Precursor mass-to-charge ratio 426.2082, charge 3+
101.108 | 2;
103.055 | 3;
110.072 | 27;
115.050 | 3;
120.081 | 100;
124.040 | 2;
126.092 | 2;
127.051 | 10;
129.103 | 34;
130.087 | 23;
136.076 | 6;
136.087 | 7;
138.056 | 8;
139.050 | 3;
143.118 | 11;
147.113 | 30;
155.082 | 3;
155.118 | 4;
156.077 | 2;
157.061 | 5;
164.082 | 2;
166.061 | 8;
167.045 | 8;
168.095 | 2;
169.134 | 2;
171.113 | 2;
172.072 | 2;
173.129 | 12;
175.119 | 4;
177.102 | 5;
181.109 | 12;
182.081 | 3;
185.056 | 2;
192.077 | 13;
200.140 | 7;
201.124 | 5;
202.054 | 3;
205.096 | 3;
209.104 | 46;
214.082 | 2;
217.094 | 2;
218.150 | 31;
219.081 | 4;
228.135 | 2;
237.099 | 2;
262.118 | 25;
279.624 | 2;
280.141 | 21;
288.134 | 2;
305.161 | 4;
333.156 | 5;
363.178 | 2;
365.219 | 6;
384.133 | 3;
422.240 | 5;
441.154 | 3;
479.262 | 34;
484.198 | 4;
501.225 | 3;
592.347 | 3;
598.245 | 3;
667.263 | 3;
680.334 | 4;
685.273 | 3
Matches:
  AHAM[Oxidation]GNSLGGFAK (0.99)
Calculated monoisotopic mass: 1275.6030 Da
Mass error: -0.2 ppm
Bond coverage: 10 of 12
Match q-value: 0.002
Cleavage: one end was not made by the enzyme
Marked peaks: 147.113 is y1, 218.150 is y2, 365.219 is y3, 422.240 is y4, 479.262 is y5, 592.347 is y6, 209.104 is b2, 280.141 is b3, 484.198 is b5, 598.245 is b6, 685.273 is b7, 129.103 is y1-H2O, 130.087 is y1-NH3, 200.140 is y2-H2O, 201.124 is y2-NH3, 363.178 is b4-CH4SO, 667.263 is b7-H2O, 181.109 is a2, 115.050 is internal-GG, 143.118 is internal-LG-CO, 171.113 is internal-LG, 172.072 is internal-GN, 177.102 is internal-GF-CO, 205.096 is internal-GF, 219.081 is internal-AM[Oxidation], 228.135 is internal-LGG, 262.118 is internal-GGF, 333.156 is internal-GGFA, 101.108 is imm(K), 110.072 is imm(H), 120.081 is imm(F)

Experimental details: Cleavage enzyme: trypsin. The method of fragmentation was HCD.